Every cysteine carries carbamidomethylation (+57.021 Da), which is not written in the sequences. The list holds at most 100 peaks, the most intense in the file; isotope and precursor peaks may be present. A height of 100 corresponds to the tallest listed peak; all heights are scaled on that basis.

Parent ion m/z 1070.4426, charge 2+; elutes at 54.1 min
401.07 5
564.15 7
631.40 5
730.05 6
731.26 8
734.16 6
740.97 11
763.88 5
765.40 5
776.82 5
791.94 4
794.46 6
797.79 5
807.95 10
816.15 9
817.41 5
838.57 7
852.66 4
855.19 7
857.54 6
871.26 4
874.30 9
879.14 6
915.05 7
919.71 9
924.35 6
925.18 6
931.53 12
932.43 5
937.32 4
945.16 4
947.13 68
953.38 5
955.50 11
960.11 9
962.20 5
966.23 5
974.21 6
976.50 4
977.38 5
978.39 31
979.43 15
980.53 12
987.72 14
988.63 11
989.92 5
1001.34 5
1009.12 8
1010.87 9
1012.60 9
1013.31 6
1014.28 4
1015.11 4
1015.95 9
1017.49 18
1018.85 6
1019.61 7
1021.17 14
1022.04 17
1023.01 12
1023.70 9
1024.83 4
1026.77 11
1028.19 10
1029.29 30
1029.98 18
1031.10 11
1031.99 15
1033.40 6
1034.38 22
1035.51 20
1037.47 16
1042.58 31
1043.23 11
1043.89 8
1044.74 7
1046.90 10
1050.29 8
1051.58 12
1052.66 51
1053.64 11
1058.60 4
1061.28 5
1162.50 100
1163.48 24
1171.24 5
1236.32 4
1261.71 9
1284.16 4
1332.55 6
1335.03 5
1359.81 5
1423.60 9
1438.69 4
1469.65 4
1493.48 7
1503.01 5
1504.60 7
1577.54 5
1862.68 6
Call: CSPGMDCAVPEGDSLREPY (prob. 85%)
Theoretical neutral mass: 2138.8707 Da; Intensity explained: 26%; Bond coverage: 6 of 18; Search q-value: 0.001; Termini: one end was not made by the enzyme; Order not shown by the fragments: C1-S2, P3-C7, P10-L15, R16-E17, P18-Y19
Marked peaks: 564.15: y4 | 879.14: b8 | 931.53: b17(2+) | 947.13: y17(2+) | 978.39: b9 | 979.43: b9 isotope | 1162.50: y10 | 1163.48: y10 isotope | 1261.71: y11 | 1332.55: y12

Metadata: For digestion, trypsin was used. Precursor fragmentation: CID. Fragment tolerance: 0.5 m/z.